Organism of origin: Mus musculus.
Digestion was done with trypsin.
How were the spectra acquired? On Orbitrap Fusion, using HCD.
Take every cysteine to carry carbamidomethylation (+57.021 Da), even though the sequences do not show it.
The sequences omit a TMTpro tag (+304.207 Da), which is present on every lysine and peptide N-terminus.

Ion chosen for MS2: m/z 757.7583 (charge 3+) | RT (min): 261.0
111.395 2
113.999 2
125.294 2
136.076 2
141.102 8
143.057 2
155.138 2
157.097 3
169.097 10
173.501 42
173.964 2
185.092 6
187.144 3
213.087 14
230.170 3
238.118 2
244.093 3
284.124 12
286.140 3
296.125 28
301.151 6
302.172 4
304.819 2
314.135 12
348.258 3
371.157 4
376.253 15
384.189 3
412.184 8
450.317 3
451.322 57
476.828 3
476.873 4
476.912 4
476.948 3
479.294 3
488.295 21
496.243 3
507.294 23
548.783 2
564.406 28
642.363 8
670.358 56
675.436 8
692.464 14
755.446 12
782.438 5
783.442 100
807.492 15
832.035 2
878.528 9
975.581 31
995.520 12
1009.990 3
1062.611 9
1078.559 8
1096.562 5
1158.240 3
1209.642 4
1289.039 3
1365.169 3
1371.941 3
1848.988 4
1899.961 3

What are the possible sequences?
AMYLPDTLSPADQLK
Probability: 0.99

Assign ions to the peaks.
immonium Y = 136.076, int(PA-CO) = 141.102, int(SP-CO) = 157.097, int(PA) = 169.097, int(SP) = 185.092, int(PD) = 213.087, int(DQ) = 244.093, int(PAD) = 284.124, int(PDT-H2O) = 296.125, int(TLS) = 302.172, int(PDT) = 314.135, a1 = 348.258, int(SPAD) = 371.157, b1 = 376.253, int(PADQ) = 412.184, y1 = 451.322, a2 = 479.294, y6++ = 488.295, b2 = 507.294, y2 = 564.406, a3 = 642.363, b3 = 670.358, y3-NH3 = 675.436, y3 = 692.464, a4 = 755.446, b4 = 783.442, y4 = 807.492, y5 = 878.528, y6 = 975.581, b6 = 995.520, y7 = 1062.611, b7-H2O = 1078.559, b7 = 1096.562

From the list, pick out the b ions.
b1, b2, b3, b4, b6 and b7.

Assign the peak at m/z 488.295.
The m/z 488.295 peak is y6++, meaning the last 6 residues (PADQLK), charge 2+.